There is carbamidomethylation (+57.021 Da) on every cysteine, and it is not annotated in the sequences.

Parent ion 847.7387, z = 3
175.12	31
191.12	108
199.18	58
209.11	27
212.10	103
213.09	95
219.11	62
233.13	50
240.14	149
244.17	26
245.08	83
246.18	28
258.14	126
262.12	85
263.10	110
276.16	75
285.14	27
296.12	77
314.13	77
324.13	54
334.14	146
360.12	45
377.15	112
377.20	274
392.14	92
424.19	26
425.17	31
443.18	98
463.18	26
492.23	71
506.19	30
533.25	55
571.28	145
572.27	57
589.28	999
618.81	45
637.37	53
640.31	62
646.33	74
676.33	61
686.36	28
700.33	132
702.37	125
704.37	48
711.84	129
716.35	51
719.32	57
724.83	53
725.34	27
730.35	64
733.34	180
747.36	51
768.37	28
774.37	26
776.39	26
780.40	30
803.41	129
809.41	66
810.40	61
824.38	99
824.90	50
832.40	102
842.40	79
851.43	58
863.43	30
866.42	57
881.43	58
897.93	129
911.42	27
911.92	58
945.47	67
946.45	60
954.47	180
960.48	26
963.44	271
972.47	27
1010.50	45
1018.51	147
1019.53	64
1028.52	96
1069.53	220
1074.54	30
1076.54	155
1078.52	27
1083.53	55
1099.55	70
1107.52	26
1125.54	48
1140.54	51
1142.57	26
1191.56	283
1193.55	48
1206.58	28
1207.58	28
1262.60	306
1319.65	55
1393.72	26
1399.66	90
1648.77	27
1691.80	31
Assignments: internal HA (209.11), internal PD (213.09), internal DE (245.08), y2-H2O (258.14), b2 (262.12), internal FD (263.10), y2 (276.16), internal FH (285.14), internal PDT-H2O (296.12), internal PDT (314.13), internal HAD (324.13), b3 (377.15), y3 (377.20), internal FDE (392.14), internal PDTE (443.18), y4 (492.23), b4 (506.19), internal FTFH (533.25), y5-H2O (571.28), y5-NH3 (572.27), y5 (589.28), b10++ (640.31), y12++ (700.33), y6 (702.37), b12-NH3++ (724.83), b6-NH3 (730.35), b12++ (733.34), b6 (747.36), y7 (803.41), y14++ (824.38), y15++ (897.93), b15-H2O++ (911.42), b15-NH3++ (911.92), y16-H2O++ (945.47), y16++ (954.47), y8 (963.44), y17++ (1018.51), y9 (1076.54), b9-NH3 (1125.54), y19++ (1140.54), b9 (1142.57), y10 (1191.56), y11 (1262.60), y12 (1399.66)
Match: [Carbamyl]-AFDEKLFTFHADICTLPDTEK (confidence 0.75)
Observed mass: 2540.194 Da

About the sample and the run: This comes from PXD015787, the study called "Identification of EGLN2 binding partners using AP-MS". Organism of origin: Homo sapiens. Protease for the digest: trypsin. Mass spectrometer Q Exactive, fragmentation HCD.